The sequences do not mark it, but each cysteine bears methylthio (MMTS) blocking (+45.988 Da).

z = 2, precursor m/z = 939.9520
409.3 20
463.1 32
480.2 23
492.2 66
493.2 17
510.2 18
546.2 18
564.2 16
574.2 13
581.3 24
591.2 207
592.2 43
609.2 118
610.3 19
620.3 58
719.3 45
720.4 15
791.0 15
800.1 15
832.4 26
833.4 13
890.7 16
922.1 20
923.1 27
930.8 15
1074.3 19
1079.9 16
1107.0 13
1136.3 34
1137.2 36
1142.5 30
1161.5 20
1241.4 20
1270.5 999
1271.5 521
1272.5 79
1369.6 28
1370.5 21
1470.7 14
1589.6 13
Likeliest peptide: CMQTVPVELLVQMAN[Deamidated]R
Confidence: 0.85
Also possible: CMQTVPVELLVQ[Deamidated]MANR - 0.10
Modifications: deamidation on N15; Formula: C78H135N21O24S4; Theoretical neutral mass: 1877.8872 Da; Mass error: +1.2 ppm; Cleavages seen: 4 of 15; From protein: Carboxylic ester hydrolase (BEMITA_LOCUS12738, A0A9P0ALL6); Species: Bemisia tabaci; Observed mass: 1877.889 Da; Stretches of unproven order: C1-V5, P6-L9, Q12-R16
Interpreted peaks (first sequence):
y5 620.3
y6 +V 719.3
y7 +L 832.4
y11 1270.5
b5 609.2
b5-H2O 591.2
b10-H2O 1142.5
b12-H2O 1369.6
a5 581.3
b5 isotope 610.3
y6 isotope 720.4
y7 isotope 833.4
y11 isotope 1271.5

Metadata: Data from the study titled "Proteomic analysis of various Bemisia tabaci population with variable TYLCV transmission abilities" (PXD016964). The biological material was derived from Bemisia tabaci. Cleavage enzyme: trypsin. Mass spectrometer: LTQ Orbitrap Velos. MS2 resolution: low (0.5 m/z tolerance).